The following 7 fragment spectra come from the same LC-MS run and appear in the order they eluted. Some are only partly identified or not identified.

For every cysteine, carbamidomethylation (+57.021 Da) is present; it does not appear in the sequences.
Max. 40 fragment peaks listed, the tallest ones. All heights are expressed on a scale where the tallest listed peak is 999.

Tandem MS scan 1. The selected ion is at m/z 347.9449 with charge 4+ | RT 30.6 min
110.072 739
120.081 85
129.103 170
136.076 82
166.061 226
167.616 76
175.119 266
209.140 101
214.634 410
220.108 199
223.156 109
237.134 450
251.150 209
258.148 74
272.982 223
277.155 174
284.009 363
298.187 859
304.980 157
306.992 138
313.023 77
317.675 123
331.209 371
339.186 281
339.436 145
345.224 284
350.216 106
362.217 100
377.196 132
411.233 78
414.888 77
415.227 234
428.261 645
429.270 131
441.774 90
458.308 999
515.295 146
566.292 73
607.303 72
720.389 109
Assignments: 175.119 -> y1, 331.209 -> y3, 428.261 -> y4, 214.634 -> y4^2, 515.295 -> y5, 258.148 -> y5^2, 411.233 -> y4-NH3, 317.675 -> y6-H2O^2, 362.217 -> b3-NH3, 607.303 -> b5-NH3, 720.389 -> b6-NH3, 110.072 -> immonium H
Likeliest peptide: KLHMNLHSPGVR
Conf.: 90%
Theoretical neutral mass: 1387.7507 Da
Explained intensity: 33%
Residues the ladder does not order: K1-H7, G10-V11

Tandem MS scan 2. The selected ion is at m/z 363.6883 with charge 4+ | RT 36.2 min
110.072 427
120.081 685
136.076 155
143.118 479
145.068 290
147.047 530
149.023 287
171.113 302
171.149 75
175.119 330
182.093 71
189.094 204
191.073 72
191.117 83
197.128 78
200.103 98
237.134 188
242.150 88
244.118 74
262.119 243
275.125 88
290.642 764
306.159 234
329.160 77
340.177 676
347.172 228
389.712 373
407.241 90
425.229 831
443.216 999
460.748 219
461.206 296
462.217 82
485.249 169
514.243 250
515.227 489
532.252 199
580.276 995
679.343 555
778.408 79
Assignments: 175.119 -> y1, 306.159 -> y2, 443.216 -> y3, 580.276 -> y4, 290.642 -> y4^2, 679.343 -> y5, 340.177 -> y5^2, 778.408 -> y6, 389.712 -> y6^2, 425.229 -> y7^2, 460.748 -> y8^2, 200.103 -> b2, 347.172 -> b3, 532.252 -> b5, 145.068 -> y2-NH3^2, 182.093 -> b2-H2O, 329.160 -> b3-H2O, 514.243 -> b5-H2O, 515.227 -> b5-NH3, 143.118 -> internal-AV-CO, 171.113 -> internal-AV, 237.134 -> internal-VH, 242.150 -> internal-AAV, 262.119 -> internal-FN, 275.125 -> internal-HH, 407.241 -> internal-AVVH, 110.072 -> immonium H, 120.081 -> immonium F
Likeliest peptide: QAFNAAAVVHHMR
Conf.: 99%
Theoretical neutral mass: 1450.7252 Da
Explained intensity: 83%
Residues the ladder does not order: Q1-A2, N4-A5

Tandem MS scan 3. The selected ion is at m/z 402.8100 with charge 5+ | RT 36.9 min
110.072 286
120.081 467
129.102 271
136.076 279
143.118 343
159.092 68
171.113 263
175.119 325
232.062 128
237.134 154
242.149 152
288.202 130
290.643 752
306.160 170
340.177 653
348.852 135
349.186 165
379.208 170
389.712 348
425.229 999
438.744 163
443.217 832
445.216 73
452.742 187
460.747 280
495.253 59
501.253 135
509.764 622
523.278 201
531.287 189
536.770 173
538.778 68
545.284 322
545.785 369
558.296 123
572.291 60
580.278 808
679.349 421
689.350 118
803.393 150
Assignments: 175.119 -> y1, 306.160 -> y2, 443.217 -> y3, 580.278 -> y4, 290.643 -> y4^2, 679.349 -> y5, 340.177 -> y5^2, 389.712 -> y6^2, 425.229 -> y7^2, 460.747 -> y8^2, 379.208 -> b6^2, 452.742 -> b7^2, 545.785 -> b9^2, 523.278 -> b14^3, 501.253 -> b8-H2O^2, 536.770 -> b9-H2O^2, 572.291 -> b10-H2O^2, 143.118 -> internal-AV-CO, 171.113 -> internal-AV, 237.134 -> internal-VH, 242.149 -> internal-AAV, 110.072 -> immonium H, 120.081 -> immonium F, 159.092 -> immonium W
Likeliest peptide: SKWRQAFN[Deamidated]AAAVVHHMR
Conf.: 50%
Competing matches: SKWRQAFNAAAVVHHMR via the M+1 peak, probability 45%
The 1 Da shift has two readings: isotope or deamidation.

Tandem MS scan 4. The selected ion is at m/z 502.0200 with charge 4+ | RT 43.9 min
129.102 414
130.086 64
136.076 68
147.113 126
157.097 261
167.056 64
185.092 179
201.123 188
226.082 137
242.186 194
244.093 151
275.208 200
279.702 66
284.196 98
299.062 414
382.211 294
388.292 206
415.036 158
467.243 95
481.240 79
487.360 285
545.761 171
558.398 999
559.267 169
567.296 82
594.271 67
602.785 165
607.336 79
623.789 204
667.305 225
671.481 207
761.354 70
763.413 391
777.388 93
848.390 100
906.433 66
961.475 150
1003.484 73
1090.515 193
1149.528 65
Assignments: 147.113 -> y1, 275.208 -> y2, 388.292 -> y3, 487.360 -> y4, 558.398 -> y5, 279.702 -> y5^2, 671.481 -> y6, 185.092 -> b2, 761.354 -> b7, 848.390 -> b8, 961.475 -> b9, 481.240 -> b9^2, 1090.515 -> b10, 545.761 -> b10^2, 129.102 -> y1-H2O, 130.086 -> y1-NH3, 594.271 -> b11-H2O^2, 157.097 -> a2, 201.123 -> internal-SL, 242.186 -> internal-LK, 284.196 -> internal-IAV
Likeliest peptide: SPAFRDSSLEN[Deamidated]EIAVLKK
Conf.: 55%
Competing matches: SPAFRDSSLENEIAVLKK via the M+1 peak, probability 45%
The 1 Da shift has two readings: isotope or deamidation.

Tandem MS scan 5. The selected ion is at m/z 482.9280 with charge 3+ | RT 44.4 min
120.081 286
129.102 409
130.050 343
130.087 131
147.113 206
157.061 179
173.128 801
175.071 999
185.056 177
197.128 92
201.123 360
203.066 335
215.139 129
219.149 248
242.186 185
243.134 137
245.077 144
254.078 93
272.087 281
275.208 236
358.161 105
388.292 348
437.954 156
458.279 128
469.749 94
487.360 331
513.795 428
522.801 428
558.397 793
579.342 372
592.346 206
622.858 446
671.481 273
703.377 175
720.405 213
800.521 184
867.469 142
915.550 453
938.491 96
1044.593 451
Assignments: 147.113 -> y1, 275.208 -> y2, 388.292 -> y3, 487.360 -> y4, 558.397 -> y5, 671.481 -> y6, 800.521 -> y7, 915.550 -> y8, 458.279 -> y8^2, 1044.593 -> y9, 522.801 -> y9^2, 579.342 -> y10^2, 622.858 -> y11^2, 203.066 -> b2, 129.102 -> y1-H2O, 130.087 -> y1-NH3, 513.795 -> y9-H2O^2, 185.056 -> b2-H2O, 272.087 -> b3-H2O, 175.071 -> a2, 173.128 -> internal-SL-CO, 201.123 -> internal-SL, 215.139 -> internal-LE-CO, 242.186 -> internal-LK, 243.134 -> internal-LE, 245.077 -> internal-EN[Deamidated], 358.161 -> internal-LEN[Deamidated]
Likeliest peptide: DSSLEN[Deamidated]EIAVLKK
Conf.: 99%
Theoretical neutral mass: 1445.7613 Da
Explained intensity: 80%
Residues the ladder does not order: D1-S2

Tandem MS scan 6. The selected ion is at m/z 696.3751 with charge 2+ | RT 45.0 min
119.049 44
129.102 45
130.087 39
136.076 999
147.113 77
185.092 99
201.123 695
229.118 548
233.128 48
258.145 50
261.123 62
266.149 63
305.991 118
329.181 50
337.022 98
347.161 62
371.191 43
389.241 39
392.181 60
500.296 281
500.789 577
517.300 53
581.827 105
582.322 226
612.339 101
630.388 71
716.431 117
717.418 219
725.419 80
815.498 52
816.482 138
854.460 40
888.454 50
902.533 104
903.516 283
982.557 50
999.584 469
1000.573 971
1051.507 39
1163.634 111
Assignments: 147.113 -> y1, 389.241 -> y3, 517.300 -> y4, 630.388 -> y5, 717.418 -> y6, 816.482 -> y7, 903.516 -> y8, 1000.573 -> y9, 500.789 -> y9^2, 1163.634 -> y10, 582.322 -> y10^2, 229.118 -> b2, 392.181 -> b3, 129.102 -> y1-H2O, 130.087 -> y1-NH3, 258.145 -> y2-H2O, 982.557 -> y9-H2O, 201.123 -> a2, 185.092 -> internal-PS, 233.128 -> internal-YP-CO, 261.123 -> internal-YP, 329.181 -> internal-SLQ, 371.191 -> internal-QIQ[Deamidated], 612.339 -> internal-PSVSLQ, 136.076 -> immonium Y
Likeliest peptide: DIYPSVSLQIQ[Deamidated]K
Conf.: 90%
Competing matches: DIYPSVSLQ[Deamidated]IQK, probability 10%
Same sequence; the site is what is uncertain.
Theoretical neutral mass: 1390.7344 Da
Explained intensity: 77%
Residues the ladder does not order: D1-I2, I10-Q11

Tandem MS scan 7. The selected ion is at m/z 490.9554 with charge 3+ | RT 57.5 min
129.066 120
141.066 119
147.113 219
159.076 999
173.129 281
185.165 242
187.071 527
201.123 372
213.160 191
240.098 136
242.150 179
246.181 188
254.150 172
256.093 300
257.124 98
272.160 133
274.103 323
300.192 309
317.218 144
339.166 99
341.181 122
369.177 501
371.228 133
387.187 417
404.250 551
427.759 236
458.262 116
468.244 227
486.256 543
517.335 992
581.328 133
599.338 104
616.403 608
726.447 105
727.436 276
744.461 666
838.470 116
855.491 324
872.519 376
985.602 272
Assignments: 147.113 -> y1, 246.181 -> y2, 317.218 -> y3, 404.250 -> y4, 517.335 -> y5, 616.403 -> y6, 744.461 -> y7, 872.519 -> y8, 985.602 -> y9, 187.071 -> b2, 274.103 -> b3, 387.187 -> b4, 486.256 -> b5, 599.338 -> b6, 300.192 -> y3-NH3, 726.447 -> y7-H2O, 727.436 -> y7-NH3, 855.491 -> y8-NH3, 427.759 -> y8-H2O^2, 256.093 -> b3-H2O, 369.177 -> b4-H2O, 468.244 -> b5-H2O, 581.328 -> b6-H2O, 159.076 -> a2, 458.262 -> a5, 173.129 -> internal-SL-CO, 185.165 -> internal-LV-CO, 201.123 -> internal-SL, 213.160 -> internal-LV, 242.150 -> internal-IQ, 254.150 -> internal-ASL-H2O, 257.124 -> internal-QQ, 272.160 -> internal-ASL, 371.228 -> internal-ASLV
Likeliest peptide: DASLVIQQVLSAVK
Conf.: 99%
Theoretical neutral mass: 1469.8453 Da
Explained intensity: 94%
Residues the ladder does not order: D1-A2

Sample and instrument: The sample originates from Homo sapiens. Proteolysis was carried out with trypsin. MS2 fragmentation method: HCD.